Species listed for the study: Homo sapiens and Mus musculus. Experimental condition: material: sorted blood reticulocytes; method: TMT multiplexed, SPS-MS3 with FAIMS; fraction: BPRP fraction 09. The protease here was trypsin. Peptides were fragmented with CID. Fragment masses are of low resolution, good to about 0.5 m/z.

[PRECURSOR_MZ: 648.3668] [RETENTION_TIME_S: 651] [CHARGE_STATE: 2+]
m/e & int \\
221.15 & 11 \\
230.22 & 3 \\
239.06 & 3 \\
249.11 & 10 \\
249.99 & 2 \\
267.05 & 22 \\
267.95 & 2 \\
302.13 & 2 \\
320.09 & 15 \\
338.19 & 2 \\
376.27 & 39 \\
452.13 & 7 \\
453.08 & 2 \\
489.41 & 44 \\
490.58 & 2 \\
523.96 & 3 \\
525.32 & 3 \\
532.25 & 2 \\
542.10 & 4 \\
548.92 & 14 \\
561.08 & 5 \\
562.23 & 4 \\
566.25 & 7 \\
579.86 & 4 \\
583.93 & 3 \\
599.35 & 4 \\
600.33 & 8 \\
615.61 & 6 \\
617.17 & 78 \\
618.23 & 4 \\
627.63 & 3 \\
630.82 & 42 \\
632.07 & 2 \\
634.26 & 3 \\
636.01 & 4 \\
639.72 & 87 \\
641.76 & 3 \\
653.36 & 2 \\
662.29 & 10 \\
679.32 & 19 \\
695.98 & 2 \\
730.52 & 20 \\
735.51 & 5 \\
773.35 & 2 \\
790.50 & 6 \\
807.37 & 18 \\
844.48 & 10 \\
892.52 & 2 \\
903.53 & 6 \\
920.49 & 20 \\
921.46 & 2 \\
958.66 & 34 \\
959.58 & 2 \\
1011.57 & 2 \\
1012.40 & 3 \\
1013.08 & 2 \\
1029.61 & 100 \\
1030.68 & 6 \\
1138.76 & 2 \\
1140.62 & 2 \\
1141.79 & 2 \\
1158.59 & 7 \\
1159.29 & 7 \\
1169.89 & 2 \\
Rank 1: HEANNLQLK(tmt)
Confidence: almost certain, 99%
Other possibilities: none
Modified residues: a TMT 6/10/11-plex tag on K9
Formula: C53[13C]4H95N16[15N]O17
Monoisotopic mass: 1294.7196 Da
Precursor mass error: -0.5 ppm
Backbone bonds with an ion: 8 of 8
Protein: Stress-induced-phosphoprotein 1 (Stip1, Q60864)
Organism: Mus musculus
Fragment ions:
a2	239.06
b2-H2O	249.11
b2	267.05
b3-H2O	320.09
b3	338.19
y1	376.27
b4	452.13
b4 iso1	453.08
y2	489.41
y2 iso1	490.58
b5	566.25
y8^2	579.86
y3-H2O	599.35
y3-NH3	600.33
precursor-H2O^2	639.72
b6-NH3	662.29
b6	679.32
y4	730.52
b7	807.37
y5	844.48
a8	892.52
b8-NH3	903.53
b8	920.49
b8 iso1	921.46
y6	958.66
y6 iso1	959.58
y7	1029.61
y7 iso1	1030.68
y8-H2O	1140.62
y8	1158.59